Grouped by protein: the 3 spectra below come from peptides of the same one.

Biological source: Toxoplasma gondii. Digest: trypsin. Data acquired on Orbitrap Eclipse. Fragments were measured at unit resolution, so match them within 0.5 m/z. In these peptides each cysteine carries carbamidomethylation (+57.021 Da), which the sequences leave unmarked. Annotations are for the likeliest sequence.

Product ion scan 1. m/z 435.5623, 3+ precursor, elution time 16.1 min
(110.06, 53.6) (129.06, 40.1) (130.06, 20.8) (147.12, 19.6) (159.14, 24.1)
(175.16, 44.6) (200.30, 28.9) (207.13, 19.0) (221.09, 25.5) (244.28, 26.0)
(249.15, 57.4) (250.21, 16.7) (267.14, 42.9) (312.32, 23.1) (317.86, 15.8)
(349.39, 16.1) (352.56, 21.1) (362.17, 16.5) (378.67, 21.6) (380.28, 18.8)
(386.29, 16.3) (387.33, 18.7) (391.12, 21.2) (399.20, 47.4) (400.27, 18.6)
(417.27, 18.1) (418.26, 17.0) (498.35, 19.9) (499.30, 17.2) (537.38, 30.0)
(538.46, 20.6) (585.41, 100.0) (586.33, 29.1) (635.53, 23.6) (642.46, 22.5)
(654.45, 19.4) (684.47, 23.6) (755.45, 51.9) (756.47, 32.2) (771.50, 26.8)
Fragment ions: 110.06 imm. H | 175.16 y1 | 200.30 y3^2+ | 249.15 b2-H2O | 267.14 b2 | 362.17 b3-H2O | 380.28 b3 | 386.29 y7^2+ | 399.20 y3 | 498.35 y4 | 585.41 y5 | 586.33 y5 isotope | 684.47 y6 | 771.50 y7
Assignment: EHIGPSVSVHSR (near certain, 99%)

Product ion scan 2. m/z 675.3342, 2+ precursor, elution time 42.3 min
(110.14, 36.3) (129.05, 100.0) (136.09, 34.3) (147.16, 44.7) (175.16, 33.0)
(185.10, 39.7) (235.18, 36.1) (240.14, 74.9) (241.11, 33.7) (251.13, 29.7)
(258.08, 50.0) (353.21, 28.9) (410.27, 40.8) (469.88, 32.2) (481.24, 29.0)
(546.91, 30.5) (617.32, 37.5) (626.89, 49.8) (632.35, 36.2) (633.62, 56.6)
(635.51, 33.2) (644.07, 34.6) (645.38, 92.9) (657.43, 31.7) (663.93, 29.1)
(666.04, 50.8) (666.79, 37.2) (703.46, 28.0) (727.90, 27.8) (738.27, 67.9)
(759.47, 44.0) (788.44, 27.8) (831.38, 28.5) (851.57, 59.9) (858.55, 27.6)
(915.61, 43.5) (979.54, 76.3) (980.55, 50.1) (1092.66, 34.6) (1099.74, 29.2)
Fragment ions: 147.16 y1 | 240.14 b2-H2O | 258.08 b2 | 353.21 b3-H2O | 410.27 b4-H2O | 481.24 b5-H2O | 546.91 y10^2+ | 666.04 parent-H2O^2+ | 738.27 y6 | 759.47 b7 | 851.57 y7 | 979.54 y9 | 980.55 y9 isotope | 1092.66 y10
Assignment: EQLGALM(+15.99)ETVDK (near certain, 99%)

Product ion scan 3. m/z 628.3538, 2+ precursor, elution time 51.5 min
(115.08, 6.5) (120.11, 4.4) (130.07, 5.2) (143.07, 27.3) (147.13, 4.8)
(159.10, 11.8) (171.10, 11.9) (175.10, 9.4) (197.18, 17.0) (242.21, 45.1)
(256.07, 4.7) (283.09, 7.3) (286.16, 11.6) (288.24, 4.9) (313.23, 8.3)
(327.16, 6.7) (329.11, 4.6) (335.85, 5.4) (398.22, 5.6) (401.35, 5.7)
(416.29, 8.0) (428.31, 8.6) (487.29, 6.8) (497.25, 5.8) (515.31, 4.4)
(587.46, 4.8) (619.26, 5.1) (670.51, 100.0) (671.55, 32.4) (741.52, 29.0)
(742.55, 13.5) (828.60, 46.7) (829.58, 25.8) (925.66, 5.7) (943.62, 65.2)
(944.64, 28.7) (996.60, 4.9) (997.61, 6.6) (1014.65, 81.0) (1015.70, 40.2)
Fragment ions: 115.08 a2 | 143.07 b2 | 175.10 y1 | 242.21 b3 | 288.24 y2 | 313.23 b4 | 335.85 y6^2+ | 401.35 y3 | 428.31 b5 | 487.29 a6 | 497.25 b6-H2O | 515.31 b6 | 670.51 y6 | 671.55 y6 isotope | 741.52 y7 | 742.55 y7 isotope | 828.60 y8 | 829.58 y8 isotope | 925.66 y9-H2O | 943.62 y9 | 944.64 y9 isotope | 996.60 y10-H2O | 997.61 y10-NH3 | 1014.65 y10 | 1015.70 y10 isotope
Assignment: AAVADSAPTALLR (near certain, 99%)

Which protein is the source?
Myosin F (TGME49_278870, A0A125YRU2).